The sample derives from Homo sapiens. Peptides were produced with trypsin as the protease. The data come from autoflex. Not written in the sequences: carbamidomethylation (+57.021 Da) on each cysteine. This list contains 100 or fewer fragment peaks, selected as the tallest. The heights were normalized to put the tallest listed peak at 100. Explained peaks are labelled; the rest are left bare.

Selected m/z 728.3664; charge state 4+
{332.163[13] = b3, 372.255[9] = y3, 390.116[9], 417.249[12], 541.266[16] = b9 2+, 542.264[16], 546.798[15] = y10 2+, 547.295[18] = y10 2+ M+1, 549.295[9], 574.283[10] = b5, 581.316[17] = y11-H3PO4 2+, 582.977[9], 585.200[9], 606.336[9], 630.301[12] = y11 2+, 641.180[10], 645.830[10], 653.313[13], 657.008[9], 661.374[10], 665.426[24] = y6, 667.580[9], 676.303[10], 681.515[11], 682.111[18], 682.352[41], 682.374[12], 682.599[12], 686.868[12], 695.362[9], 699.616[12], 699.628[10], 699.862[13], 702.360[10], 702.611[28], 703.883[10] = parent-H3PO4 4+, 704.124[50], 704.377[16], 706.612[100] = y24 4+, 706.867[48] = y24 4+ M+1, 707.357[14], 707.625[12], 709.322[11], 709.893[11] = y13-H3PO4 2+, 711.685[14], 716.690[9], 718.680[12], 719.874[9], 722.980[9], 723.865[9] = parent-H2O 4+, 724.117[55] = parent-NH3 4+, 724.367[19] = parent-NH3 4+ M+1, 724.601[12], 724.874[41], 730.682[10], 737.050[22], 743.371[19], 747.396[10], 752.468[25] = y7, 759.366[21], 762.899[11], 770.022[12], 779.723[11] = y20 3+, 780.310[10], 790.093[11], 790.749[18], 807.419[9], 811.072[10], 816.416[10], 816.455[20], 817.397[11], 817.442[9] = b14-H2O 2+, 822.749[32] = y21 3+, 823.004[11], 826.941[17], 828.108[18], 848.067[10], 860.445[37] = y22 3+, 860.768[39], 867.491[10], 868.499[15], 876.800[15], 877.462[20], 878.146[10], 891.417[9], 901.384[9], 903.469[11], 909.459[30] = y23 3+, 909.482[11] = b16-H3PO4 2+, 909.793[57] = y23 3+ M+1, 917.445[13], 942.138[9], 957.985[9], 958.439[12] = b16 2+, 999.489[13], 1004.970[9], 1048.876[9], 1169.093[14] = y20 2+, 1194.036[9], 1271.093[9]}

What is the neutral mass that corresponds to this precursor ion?
Take the m/z, subtract 1.00728, multiply what remains by 4, and you get 2909.436 Da.

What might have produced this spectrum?
SPFIEEQLHTVLEKS(ph)PENSPPVKPK
Match confidence: probable, 95%